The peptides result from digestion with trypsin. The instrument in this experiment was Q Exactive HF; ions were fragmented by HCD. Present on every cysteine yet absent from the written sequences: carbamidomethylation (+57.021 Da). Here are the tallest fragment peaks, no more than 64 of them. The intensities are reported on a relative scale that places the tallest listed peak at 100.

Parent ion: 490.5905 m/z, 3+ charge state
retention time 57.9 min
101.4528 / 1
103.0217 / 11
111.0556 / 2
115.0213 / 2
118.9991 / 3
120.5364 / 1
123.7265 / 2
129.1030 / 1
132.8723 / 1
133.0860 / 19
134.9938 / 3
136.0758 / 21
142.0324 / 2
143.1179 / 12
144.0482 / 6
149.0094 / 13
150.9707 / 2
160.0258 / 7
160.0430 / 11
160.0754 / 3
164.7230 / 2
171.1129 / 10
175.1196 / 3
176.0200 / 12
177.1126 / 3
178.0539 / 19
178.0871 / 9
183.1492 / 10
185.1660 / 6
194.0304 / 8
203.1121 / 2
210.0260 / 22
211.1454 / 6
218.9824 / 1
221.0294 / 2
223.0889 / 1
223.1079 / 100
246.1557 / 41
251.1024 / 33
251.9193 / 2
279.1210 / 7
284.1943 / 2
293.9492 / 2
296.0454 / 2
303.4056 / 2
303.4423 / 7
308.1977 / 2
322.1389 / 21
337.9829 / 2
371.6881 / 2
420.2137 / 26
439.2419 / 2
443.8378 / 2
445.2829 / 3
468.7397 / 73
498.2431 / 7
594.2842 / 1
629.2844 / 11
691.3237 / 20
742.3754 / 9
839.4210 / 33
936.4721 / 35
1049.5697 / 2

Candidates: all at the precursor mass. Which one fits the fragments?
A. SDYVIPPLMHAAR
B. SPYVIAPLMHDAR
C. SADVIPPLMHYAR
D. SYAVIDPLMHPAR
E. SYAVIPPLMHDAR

Which one? E, SYAVIPPLMHDAR.

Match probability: 99%
Matched peaks: 136.0758 (Y immonium), 143.1179 (internal-AV-CO), 171.1129 (internal-AV), 175.1196 (y1), 183.1492 (internal-IP-CO), 211.1454 (internal-IP), 223.1079 (a2), 246.1557 (y2), 251.1024 (b2), 308.1977 (internal-IPP), 322.1389 (b3), 371.6881 (y6++), 420.2137 (y7++), 439.2419 (internal-PPLM), 468.7397 (y8++), 498.2431 (y4), 629.2844 (y5), 691.3237 (internal-PPLMHD), 742.3754 (y6), 839.4210 (y7), 936.4721 (y8), 1049.5697 (y9)